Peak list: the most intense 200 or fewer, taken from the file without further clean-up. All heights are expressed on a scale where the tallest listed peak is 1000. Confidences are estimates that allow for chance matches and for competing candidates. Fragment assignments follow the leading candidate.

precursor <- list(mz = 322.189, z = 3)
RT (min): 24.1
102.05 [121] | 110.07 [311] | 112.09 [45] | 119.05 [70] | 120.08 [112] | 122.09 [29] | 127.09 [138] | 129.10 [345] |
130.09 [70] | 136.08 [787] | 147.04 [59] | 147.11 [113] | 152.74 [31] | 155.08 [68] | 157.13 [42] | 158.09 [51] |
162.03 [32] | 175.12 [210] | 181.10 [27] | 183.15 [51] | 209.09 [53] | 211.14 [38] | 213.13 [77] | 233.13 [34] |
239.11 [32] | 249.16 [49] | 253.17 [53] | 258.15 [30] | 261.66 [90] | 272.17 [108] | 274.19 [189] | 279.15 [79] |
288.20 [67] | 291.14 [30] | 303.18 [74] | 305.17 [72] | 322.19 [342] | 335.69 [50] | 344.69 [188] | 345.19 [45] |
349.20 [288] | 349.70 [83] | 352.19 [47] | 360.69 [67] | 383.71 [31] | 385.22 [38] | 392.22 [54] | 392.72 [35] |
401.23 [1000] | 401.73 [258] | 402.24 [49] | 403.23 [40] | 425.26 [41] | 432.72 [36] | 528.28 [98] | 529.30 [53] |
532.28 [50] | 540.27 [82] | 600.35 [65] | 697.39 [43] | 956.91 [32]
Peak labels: 175.12 [y1 +R]; 272.17 [y2 +P]; 529.30 [y4 +EK]; 600.35 [y5 +A]; 697.39 [y6 +P]; 349.20 [y6 2+]; 303.18 [y8 3+ +PL]; 155.08 [b2 +GP]; 158.09 [y1-NH3]; 127.09 [a2]; 102.05 [immonium E]; 112.09 [immonium R-NH3]; 349.70 [y6 2+ 13C]
Top hit: GPLPAEKPR
Est. probability: 99%
Formula: C43H73N13O12 | Monoisotopic mass: 963.5502 Da | Bonds covered: 7 of 8 | Protein: GTP cyclohydrolase 1 (Gch1, G3H7B8) | Position in protein: 4-12 | Organism: Cricetulus griseus | Neutral mass: 963.545 Da

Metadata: Species of origin: Cricetulus griseus. The sample: strain: CHO-K1 (monoclonal antibody producing); material: cells; medium: SFM-II; treatment: temperature shift to 31 °C. Proteins were digested with trypsin. Acquisition details: instrument Orbitrap Eclipse, fragmentation HCD.